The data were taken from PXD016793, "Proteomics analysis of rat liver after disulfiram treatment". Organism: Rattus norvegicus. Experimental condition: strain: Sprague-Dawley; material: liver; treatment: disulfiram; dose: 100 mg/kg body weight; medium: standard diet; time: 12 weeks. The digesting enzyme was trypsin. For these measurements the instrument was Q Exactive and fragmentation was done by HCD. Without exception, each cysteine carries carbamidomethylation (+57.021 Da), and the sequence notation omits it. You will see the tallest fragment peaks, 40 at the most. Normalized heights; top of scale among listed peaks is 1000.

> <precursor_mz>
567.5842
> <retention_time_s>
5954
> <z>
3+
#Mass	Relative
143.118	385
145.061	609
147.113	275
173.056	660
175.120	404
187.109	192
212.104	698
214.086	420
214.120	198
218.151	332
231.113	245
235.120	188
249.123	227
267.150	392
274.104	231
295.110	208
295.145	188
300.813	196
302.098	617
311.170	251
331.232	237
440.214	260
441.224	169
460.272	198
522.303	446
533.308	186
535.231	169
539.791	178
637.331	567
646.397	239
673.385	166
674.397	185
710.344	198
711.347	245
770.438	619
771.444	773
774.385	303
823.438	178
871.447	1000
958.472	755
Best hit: N[Deamidated]GEFFM[Oxidation]SPHDFVTR
Estimated confidence: highly likely, 95%
Bonds covered: 8 of 13; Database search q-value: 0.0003; Protein: Electrogenic aspartate/glutamate antiporter SLC25A13, mitochondrial (Slc25a13, F1LZW6); Position in protein: 30-43; Species: Rattus norvegicus
Peaks accounted for:
871.447	y7
958.472	y8
173.056	b2
302.098	b3
145.061	a2
637.331	y5
522.303	y4
175.120	y1
774.385	y6
274.104	a3